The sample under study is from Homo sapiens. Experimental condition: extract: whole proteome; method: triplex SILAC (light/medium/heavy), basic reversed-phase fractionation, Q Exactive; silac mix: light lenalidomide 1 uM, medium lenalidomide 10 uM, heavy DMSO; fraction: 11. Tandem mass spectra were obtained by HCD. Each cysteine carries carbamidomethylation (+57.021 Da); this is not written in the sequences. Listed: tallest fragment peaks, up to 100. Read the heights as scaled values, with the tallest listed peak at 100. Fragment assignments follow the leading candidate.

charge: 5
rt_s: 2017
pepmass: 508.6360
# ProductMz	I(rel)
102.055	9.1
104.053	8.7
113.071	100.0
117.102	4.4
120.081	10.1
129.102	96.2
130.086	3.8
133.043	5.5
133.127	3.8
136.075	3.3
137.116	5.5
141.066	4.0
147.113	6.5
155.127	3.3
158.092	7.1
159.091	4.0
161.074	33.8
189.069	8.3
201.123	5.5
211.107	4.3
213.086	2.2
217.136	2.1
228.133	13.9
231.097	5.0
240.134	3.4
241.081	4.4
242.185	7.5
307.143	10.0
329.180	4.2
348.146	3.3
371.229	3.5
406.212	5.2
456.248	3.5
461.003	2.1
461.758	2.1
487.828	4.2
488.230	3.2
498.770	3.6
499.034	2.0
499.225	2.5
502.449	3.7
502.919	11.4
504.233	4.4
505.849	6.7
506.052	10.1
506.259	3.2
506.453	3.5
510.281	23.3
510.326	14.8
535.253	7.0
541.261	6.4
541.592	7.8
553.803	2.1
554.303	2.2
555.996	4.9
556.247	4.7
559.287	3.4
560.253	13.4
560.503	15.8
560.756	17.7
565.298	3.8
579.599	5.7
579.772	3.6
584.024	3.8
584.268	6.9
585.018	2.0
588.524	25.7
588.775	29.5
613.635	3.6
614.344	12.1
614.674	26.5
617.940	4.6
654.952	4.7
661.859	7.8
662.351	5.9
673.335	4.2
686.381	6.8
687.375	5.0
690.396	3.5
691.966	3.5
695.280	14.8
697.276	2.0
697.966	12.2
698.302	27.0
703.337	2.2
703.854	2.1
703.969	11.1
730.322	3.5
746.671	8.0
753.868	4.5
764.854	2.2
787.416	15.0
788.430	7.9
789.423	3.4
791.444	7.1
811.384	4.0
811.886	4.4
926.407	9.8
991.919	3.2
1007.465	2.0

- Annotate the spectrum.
  129.102 y1-H2O, 161.074 a2, 695.280 y5, 502.919 y12+++, 703.969 y17+++, 307.143 y2, 926.407 y15++, 102.055 E immonium, 104.053 M immonium, 189.069 b2, 746.671 y18+++, 541.592 y13+++ isotope, 535.253 y4, 147.113 y1, 541.261 y13+++, 579.599 y14+++, 133.043 C(cam) immonium, 406.212 y3, 617.940 y15+++, 753.868 y12++, 504.233 y8++, 811.886 y13++ isotope, 811.384 y13++, 130.086 y1-NH3, 559.287 b5, 348.146 y5++, 703.337 y11++, 1007.465 y8

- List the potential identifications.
  GMLKEEDDDTERLPSKCEVCK (confidence 0.99)

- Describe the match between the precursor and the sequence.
  The error is +1.4 ppm relative to the theoretical m/z of 508.6353.

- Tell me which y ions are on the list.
  y1, y2, y3, y4, y5, y8, y11, y12, y13, y14, y15, y17 and y18.

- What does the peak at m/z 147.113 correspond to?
  Ion: y1. m/z: 147.113. Corresponds to the last residue (K), charge 1+.